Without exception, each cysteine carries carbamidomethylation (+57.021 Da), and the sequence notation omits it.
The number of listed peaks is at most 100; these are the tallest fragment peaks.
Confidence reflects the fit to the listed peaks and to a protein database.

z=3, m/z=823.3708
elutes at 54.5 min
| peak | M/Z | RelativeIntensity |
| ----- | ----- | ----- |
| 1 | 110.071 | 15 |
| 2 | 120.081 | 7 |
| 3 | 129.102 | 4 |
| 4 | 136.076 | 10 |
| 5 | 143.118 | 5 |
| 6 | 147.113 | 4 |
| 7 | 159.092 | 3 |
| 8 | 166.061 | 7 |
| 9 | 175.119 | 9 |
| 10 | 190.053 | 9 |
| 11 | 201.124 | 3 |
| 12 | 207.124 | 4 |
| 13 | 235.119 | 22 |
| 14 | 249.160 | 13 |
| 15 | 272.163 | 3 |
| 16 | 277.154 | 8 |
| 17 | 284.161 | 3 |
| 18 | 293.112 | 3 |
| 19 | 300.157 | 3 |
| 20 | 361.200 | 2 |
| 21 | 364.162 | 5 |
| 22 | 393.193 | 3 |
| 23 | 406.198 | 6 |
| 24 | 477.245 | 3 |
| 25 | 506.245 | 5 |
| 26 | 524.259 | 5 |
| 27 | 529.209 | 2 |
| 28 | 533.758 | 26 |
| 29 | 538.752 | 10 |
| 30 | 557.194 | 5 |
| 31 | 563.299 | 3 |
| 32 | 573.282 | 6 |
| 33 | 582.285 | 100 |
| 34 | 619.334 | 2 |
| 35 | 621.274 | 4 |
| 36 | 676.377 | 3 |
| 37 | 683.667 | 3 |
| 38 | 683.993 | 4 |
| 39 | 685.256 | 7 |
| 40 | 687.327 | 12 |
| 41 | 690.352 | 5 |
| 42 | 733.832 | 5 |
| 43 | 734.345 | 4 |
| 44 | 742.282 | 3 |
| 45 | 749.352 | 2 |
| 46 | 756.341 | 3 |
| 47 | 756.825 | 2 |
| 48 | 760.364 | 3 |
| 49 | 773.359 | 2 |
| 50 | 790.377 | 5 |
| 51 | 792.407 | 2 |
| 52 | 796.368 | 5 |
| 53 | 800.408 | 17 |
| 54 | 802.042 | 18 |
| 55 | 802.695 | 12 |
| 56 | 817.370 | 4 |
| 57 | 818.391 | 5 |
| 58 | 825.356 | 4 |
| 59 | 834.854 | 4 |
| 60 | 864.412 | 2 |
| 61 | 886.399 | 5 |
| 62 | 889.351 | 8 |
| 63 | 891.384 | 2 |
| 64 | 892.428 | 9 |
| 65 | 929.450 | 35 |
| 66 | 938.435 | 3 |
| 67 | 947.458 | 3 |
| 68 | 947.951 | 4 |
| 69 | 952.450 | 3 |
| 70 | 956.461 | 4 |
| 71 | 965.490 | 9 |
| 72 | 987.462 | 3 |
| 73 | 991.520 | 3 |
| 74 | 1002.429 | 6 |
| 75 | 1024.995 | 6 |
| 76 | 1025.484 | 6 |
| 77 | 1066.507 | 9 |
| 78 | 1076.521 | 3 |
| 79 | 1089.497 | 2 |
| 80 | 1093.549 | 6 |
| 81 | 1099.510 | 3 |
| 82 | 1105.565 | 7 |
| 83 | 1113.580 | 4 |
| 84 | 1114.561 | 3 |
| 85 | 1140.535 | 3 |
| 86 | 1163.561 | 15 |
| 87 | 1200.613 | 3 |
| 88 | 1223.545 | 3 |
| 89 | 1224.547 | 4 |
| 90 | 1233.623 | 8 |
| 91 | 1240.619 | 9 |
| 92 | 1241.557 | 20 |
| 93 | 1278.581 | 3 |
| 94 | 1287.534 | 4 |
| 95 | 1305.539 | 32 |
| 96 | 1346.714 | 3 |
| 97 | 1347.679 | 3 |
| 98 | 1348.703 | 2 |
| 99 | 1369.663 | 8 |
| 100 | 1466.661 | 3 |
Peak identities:
175.119	y1+ +R
361.200	y2+ +W
524.259	y3+ +Y
687.327	y4+ +Y
800.408	y5+ +L
929.450	y6+ +E
1066.507	y7+ +H
533.758	y7++
1163.561	y8+ +P
582.285	y8++
1278.581	y9+ +D
1466.661	y11+ +ST
733.832	y11++
790.377	y12++ +L
892.428	y14++ +GF
956.461	y15++ +Q
1024.995	y16++ +H
190.053	b1+ +[Acetyl]-M[Oxidation]
557.194	b4+ +ETH
685.256	b5+ +Q
742.282	b6+ +G
889.351	b7+ +F
1002.429	b8+ +L
1305.539	b11+ +STD
834.854	b14++ +PHE
891.384	b15++ +L
573.282	y8-H2O++
947.458	y15-H2O++
947.951	y15-NH3++
825.356	b7-CH4SO+
938.435	b8-CH4SO+
1287.534	b11-H2O+
529.209	a4+
802.042	prec-CH4SO+++
817.370	prec-H2O+++
201.124	int. LS
207.124	int. PH-CO
235.119	int. PH
364.162	int. PHE
477.245	int. PHEL
110.071	immonium H
120.081	immonium F
136.076	immonium Y
159.092	immonium W
Likeliest peptide: [Acetyl]-M[Oxidation]ETHQGFLSTDPHELYYWR (almost certain)
PTMs: acetylation on the N-terminus and oxidation on M1
Cleavages seen: 16 of 18
Protein match: Bifunctional UDP-N-acetylglucosamine 2-epimerase/N-acetylmannosamine kinase (SMAX5B_007359, A0A2U9BP59)
Probably co-isolated: IYEFQFQAITEEK [z=2] - y1+ 147.113, b2+ 277.154, b3+ 406.198, y4+ 506.245, y8+ 965.490, y9+ 1093.549, y10+ 1240.619, y11+ 1369.663

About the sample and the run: The sample was sourced from Scophthalmus maximus. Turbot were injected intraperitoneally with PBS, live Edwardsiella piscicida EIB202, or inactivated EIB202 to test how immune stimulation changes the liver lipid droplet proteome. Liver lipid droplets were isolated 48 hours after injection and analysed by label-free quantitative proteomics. The sample: material: liver lipid droplets; time: 48 hours post-injection; treatment: PBS injection (control). Digested with trypsin. Instrument: Q Exactive HF; fragmentation: HCD.